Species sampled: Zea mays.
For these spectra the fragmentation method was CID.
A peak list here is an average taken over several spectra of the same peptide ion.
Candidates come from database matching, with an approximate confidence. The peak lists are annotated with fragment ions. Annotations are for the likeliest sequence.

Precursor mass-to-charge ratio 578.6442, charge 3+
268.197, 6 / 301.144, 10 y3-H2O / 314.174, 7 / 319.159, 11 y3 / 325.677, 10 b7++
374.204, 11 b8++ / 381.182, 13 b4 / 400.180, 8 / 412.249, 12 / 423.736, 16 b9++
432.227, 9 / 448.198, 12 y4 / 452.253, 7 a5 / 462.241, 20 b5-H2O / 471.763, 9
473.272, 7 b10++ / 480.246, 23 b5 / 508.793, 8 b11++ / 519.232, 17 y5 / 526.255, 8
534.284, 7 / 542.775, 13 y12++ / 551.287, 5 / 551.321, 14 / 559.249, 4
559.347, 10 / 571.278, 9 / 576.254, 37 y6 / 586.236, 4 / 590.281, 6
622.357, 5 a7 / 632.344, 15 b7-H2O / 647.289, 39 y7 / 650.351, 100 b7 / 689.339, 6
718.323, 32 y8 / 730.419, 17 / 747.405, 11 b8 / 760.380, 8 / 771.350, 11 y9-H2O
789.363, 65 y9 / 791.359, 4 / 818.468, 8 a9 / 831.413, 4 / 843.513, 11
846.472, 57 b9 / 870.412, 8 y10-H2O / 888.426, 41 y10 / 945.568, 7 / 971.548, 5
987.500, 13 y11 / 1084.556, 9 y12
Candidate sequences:
#1 HAATVVAPVVAAAGAEN(deam)GK - near certain
Theoretical neutral mass: 1732.9108 Da
Matched intensity: 78%
Backbone bonds with an ion: 12 of 18